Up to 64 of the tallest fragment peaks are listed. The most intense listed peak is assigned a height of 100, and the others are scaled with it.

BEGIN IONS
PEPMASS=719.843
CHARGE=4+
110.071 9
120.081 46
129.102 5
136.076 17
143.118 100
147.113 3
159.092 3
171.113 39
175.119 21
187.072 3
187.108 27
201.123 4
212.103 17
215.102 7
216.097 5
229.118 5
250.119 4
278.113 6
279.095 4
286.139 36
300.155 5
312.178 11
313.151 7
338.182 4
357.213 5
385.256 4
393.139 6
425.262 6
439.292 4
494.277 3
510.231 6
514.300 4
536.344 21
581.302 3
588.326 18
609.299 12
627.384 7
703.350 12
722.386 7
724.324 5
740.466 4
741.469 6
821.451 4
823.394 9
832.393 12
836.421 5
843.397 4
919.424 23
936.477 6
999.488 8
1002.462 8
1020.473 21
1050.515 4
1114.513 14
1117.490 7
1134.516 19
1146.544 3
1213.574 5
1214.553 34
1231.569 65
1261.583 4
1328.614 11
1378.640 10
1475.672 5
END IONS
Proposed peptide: GLDVDGVTHVINYDFPNTSEDYIHR
Reliability: 0.99
Other candidates: none
PTMs: none; Chemical formula: C127H186N34O43; Matched intensity: 77%; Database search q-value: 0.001; Neutral mass: 2875.343 Da; Order taken from the database: G1-L2, V4-D14
Peak labels: 110.071 is immonium H, 120.081 is immonium F, 136.076 is immonium Y, 143.118 is a2, 171.113 is b2, 175.119 is y1, 187.108 is internal DV-CO, 201.123 is internal VT, 212.103 is internal PN, 215.102 is internal DV, 216.097 is internal NT, 229.118 is internal LD, 250.119 is internal NY-CO, 278.113 is internal NY, 279.095 is internal YD, 286.139 is b3, 312.178 is y2, 313.151 is internal PNT, 338.182 is internal VTH, 393.139 is internal NYD, 425.262 is y3, 588.326 is y4, 703.350 is y5, 823.394 is b15²⁺, 832.393 is y6, 919.424 is y7, 1002.462 is y8-H2O, 1020.473 is y8, 1117.490 is y9-NH3, 1134.516 is y9, 1214.553 is y10-NH3, 1231.569 is y10, 1378.640 is y11

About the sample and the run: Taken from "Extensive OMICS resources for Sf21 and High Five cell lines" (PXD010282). The study's record names Spodoptera frugiperda and Trichoplusia ni. Sample details: strain: Sf21; material: cells; extract: tryptic peptides, high pH reversed-phase prefractionated; method: MaxQuant Andromeda peak list, HCD FTMS. The enzyme used for digestion was trypsin. Multiply charged fragments may be listed at their singly charged m/z, since the data were charge-deconvoluted.